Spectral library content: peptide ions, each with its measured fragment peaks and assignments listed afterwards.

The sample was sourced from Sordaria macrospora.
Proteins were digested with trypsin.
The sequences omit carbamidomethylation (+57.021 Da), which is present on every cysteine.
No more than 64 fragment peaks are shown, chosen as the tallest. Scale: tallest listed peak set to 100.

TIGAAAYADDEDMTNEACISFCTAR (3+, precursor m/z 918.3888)
1835.94 : 13; 1567.83 : 4; 1467.76 : 5
1466.81 : 10; 1429.61 : 7 y(12); 1367.73 : 26
1366.73 : 22; 1353.65 : 10; 1351.58 : 4
1328.57 : 20 y(11); 1280.55 : 6; 1238.68 : 22
1237.70 : 6; 1214.54 : 22 y(10); 1193.48 : 19 b(12)
1184.39 : 5; 1181.59 : 5; 1138.62 : 23
1095.55 : 4; 1094.58 : 7; 1087.47 : 6
1085.49 : 52 y(9); 1024.60 : 5; 1021.34 : 6
1014.45 : 71 y(8); 995.49 : 51; 924.53 : 12
908.45 : 16; 854.42 : 50 y(7); 833.45 : 4
832.95 : 12; 825.46 : 12; 821.41 : 5
761.40 : 13; 741.33 : 100 y(6); 709.23 : 4
701.36 : 5 b(8)-H2O; 654.30 : 27 y(5); 648.33 : 6 b(7)
630.33 : 8 b(7)-H2O; 595.37 : 4; 579.33 : 6
538.23 : 4; 507.24 : 19 y(4); 485.27 : 5 b(6)
467.26 : 16 b(6)-H2O; 451.23 : 6; 434.20 : 5
427.22 : 5; 414.23 : 4 b(5); 409.22 : 9
396.23 : 7 b(5)-H2O; 372.18 : 5; 354.18 : 5
352.16 : 7; 347.20 : 8 y(3); 320.12 : 6
272.16 : 7 b(3); 246.16 : 9 y(2); 246.13 : 5
244.09 : 8 internal NE; 216.10 : 6 internal TN; 215.14 : 10 b(2)
201.12 : 6
Certainty: 0.99

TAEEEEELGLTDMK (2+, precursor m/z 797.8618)
1422.63 : 31 y(12); 1404.61 : 11 y(12)-H2O; 1293.59 : 50 y(11)
1275.58 : 14 y(11)-H2O; 1252.62 : 5; 1164.55 : 60 y(10)
1146.54 : 14 y(10)-H2O; 1124.57 : 6; 1035.50 : 60 y(9)
1017.49 : 13 y(9)-H2O; 999.47 : 2; 970.40 : 5 b(9)-H2O
906.46 : 43 y(8); 889.37 : 4; 888.46 : 9
846.45 : 6; 818.30 : 6 b(7); 800.29 : 4 b(7)-H2O
777.42 : 52 y(7); 760.31 : 3; 689.26 : 4 b(6)
671.25 : 5 b(6)-H2O; 664.33 : 100 y(6); 646.32 : 5 y(6)-H2O
628.20 : 4; 607.31 : 18 y(5); 560.21 : 7 b(5)
542.21 : 6 b(5)-H2O; 524.20 : 3; 518.23 : 3
517.18 : 4 internal EEEE; 499.17 : 10; 494.23 : 42 y(4)
481.16 : 2; 471.17 : 3; 442.23 : 3
431.18 : 14 b(4); 413.17 : 8 b(4)-H2O; 393.18 : 16 y(3)
388.13 : 18 internal EEE; 370.12 : 16 internal EEE-H2O; 352.11 : 7
342.13 : 6; 330.13 : 6 internal AEE; 324.12 : 4
302.13 : 28 b(3); 301.84 : 3; 284.12 : 6 b(3)-H2O
278.15 : 31 y(2); 259.09 : 34 internal EE; 241.08 : 27 internal EE-H2O
231.10 : 9 internal EE-CO; 213.09 : 6; 201.09 : 13 internal AE
175.12 : 4; 173.09 : 72 b(2); 155.08 : 3 b(2)-H2O
147.11 : 9 y(1); 145.10 : 63 a(2); 136.07 : 5
130.09 : 4 y(1)-NH3; 129.10 : 8 y(1)-H2O; 120.08 : 3
110.07 : 6
Certainty: 0.99

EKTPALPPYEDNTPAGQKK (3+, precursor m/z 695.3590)
1713.84 : 23; 1445.69 : 5; 1444.71 : 36 y(13)
1358.66 : 3; 1347.65 : 19 y(12); 1250.58 : 6
1087.52 : 7 y(10); 1029.47 : 12; 991.46 : 3
985.97 : 4; 958.48 : 8 y(9); 928.45 : 14
913.96 : 3 y(17)²⁺; 893.44 : 16; 866.39 : 7
863.44 : 14 y(16)²⁺; 857.92 : 12; 843.46 : 8 y(8)
817.34 : 3; 779.39 : 7 y(14)²⁺; 771.90 : 9
729.43 : 5 y(7); 722.86 : 100 y(13)²⁺; 714.34 : 7 y(13)-NH3²⁺
713.85 : 11 y(13)-H2O²⁺; 679.84 : 4; 679.33 : 3
674.33 : 10 y(12)²⁺; 640.36 : 6 b(6); 628.38 : 25 y(6)
622.36 : 14 b(6)-H2O; 604.34 : 5; 602.24 : 7 internal PPYED
487.22 : 4 internal PPYE; 470.24 : 7; 383.22 : 8
382.21 : 6; 361.15 : 7; 359.19 : 19 b(3)
355.23 : 3; 354.21 : 4; 341.18 : 6 b(3)-H2O
325.19 : 7; 313.15 : 4 internal NTP; 301.84 : 4
299.17 : 8; 297.15 : 6; 282.18 : 6 internal PAL
279.14 : 4; 270.15 : 8 internal TPA; 269.12 : 4
262.09 : 7; 258.14 : 14 b(2); 252.13 : 4 internal TPA-H2O
244.09 : 3; 240.13 : 34 b(2)-H2O; 228.13 : 19
222.12 : 6; 211.11 : 6; 199.11 : 3 internal TP
186.09 : 3 internal GQ; 183.11 : 7; 169.10 : 12 internal PA
147.11 : 6 y(1)
Certainty: 0.99

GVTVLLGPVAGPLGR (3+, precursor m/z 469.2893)
1049.64 : 7 y(11); 936.56 : 15 y(10); 823.48 : 55 y(9)
766.46 : 39 y(8); 669.40 : 19 y(7); 640.40 : 6 b(7)
622.39 : 20 b(7)-H2O; 581.37 : 1; 570.33 : 100 y(6)
565.37 : 3 b(6)-H2O; 553.30 : 2; 527.32 : 2
524.35 : 1; 523.32 : 4; 509.31 : 2
499.30 : 71 y(5); 484.31 : 5; 482.27 : 2 y(5)-NH3
466.30 : 5; 452.28 : 2 b(5)-H2O; 442.28 : 33 y(4)
421.28 : 2; 412.24 : 3 y(9)²⁺; 396.23 : 2
393.25 : 1; 371.23 : 4; 367.23 : 2 internal LGPV
357.21 : 4 b(4); 353.22 : 5; 345.22 : 10 y(3)
339.20 : 10 b(4)-H2O; 329.22 : 1 a(4); 325.19 : 5 internal GPVA
314.21 : 13 internal TVL; 311.21 : 4; 297.19 : 3
296.20 : 2 internal TVL-H2O; 284.20 : 2 internal LLG; 268.16 : 4 internal LGP
258.14 : 10 b(3); 254.15 : 7 internal GPV; 250.15 : 3 y(5)²⁺
240.13 : 14 b(3)-H2O; 232.14 : 7 y(2); 227.17 : 5 internal LL
226.15 : 5; 226.12 : 3 internal AGP; 221.64 : 17 y(4)²⁺
213.16 : 4 internal VL; 213.12 : 2; 201.12 : 19 internal VT
199.18 : 8 internal LL-CO; 197.13 : 5 internal PV; 185.16 : 5 internal VL-CO
183.15 : 3; 175.12 : 5 y(1); 173.13 : 16 internal VT-CO
169.13 : 16 internal PV-CO; 157.10 : 18 b(2); 155.08 : 15 internal GP
129.10 : 48 a(2); 129.05 : 2; 127.09 : 9 internal GP-CO
111.04 : 1
Certainty: 0.99

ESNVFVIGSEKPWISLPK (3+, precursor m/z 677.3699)
1357.74 : 9; 1354.78 : 26 y(12); 1241.69 : 51 y(11)
1210.67 : 10; 1184.66 : 10 y(10); 1157.62 : 4
1124.52 : 5; 1111.61 : 22; 1097.62 : 11 y(9)
998.53 : 27; 980.52 : 7; 968.58 : 15 y(8)
938.43 : 12; 911.49 : 5; 907.51 : 10 y(16)²⁺
885.45 : 8 b(16)-NH3²⁺; 840.50 : 66 y(7); 823.41 : 4
800.96 : 53 y(14)²⁺; 798.41 : 7; 743.43 : 5
727.42 : 31 y(13)²⁺; 725.43 : 12 y(6)-H2O; 668.88 : 4 y(12)-H2O²⁺
621.35 : 45 y(11)²⁺; 612.35 : 8 y(11)-H2O²⁺; 597.34 : 11 internal PWISL
579.32 : 10; 577.27 : 7; 559.25 : 18 b(5)-H2O
557.36 : 4 y(5); 515.28 : 4; 514.23 : 10
466.24 : 5; 444.28 : 15 y(4); 412.18 : 51 b(4)-H2O
402.20 : 8 internal GSEK; 397.22 : 4 internal PWI; 387.19 : 6 internal IGSE
384.19 : 62; 371.24 : 18; 367.16 : 21
361.19 : 9 internal NVF; 357.25 : 5 y(3); 331.12 : 17 b(3)
313.11 : 69 b(3)-H2O; 298.21 : 12; 295.10 : 26
284.14 : 6 internal PW; 247.14 : 31 internal VF; 244.17 : 100 y(2)
240.13 : 7; 226.15 : 15 y(2)-H2O; 219.15 : 29 internal VF-CO
217.08 : 7 b(2); 214.12 : 5 internal NV; 203.12 : 4
199.07 : 19 b(2)-H2O; 189.09 : 6 a(2); 185.16 : 7
171.08 : 12; 169.10 : 6; 159.09 : 8 W immonium
147.11 : 12 y(1)
Certainty: 0.99

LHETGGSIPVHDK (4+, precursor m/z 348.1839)
786.28 : 1; 708.39 : 2; 682.31 : 2 b(7)
664.30 : 5 b(7)-H2O; 595.32 : 100 y(5); 577.30 : 5
551.22 : 2; 538.26 : 1 b(5); 526.95 : 1
520.25 : 2 b(5)-H2O; 518.61 : 1; 508.25 : 4
498.27 : 15 y(4); 481.24 : 4 b(4); 475.23 : 3
467.22 : 5; 463.23 : 3 b(4)-H2O; 449.21 : 10 internal PVHD
399.20 : 34 y(3); 392.19 : 1; 381.19 : 5 y(3)-H2O
380.20 : 10 b(3); 354.70 : 1 y(6)²⁺; 350.14 : 2
340.16 : 4; 334.19 : 11 internal PVH; 332.13 : 1
322.15 : 2; 304.14 : 7; 271.10 : 5
269.16 : 5; 267.11 : 6 internal HE; 265.13 : 4
262.14 : 8 y(2); 257.20 : 3; 253.09 : 16 internal HD
251.15 : 23 b(2); 240.13 : 3; 237.13 : 4 internal VH
235.16 : 1; 234.12 : 6; 227.13 : 2
223.16 : 4 a(2); 218.12 : 2; 212.14 : 4
201.12 : 2 internal SI; 197.28 : 4; 197.13 : 1 internal PV
185.09 : 2; 178.13 : 1; 173.13 : 27 internal SI-CO
169.13 : 10 internal PV-CO; 166.06 : 7; 155.12 : 5
147.11 : 5 y(1); 145.06 : 1 internal GS; 138.09 : 4
138.07 : 3; 130.09 : 3 y(1)-NH3; 126.47 : 1
126.45 : 2; 117.07 : 1 internal GS-CO; 110.07 : 22 H immonium
102.06 : 2 E immonium
Certainty: 0.99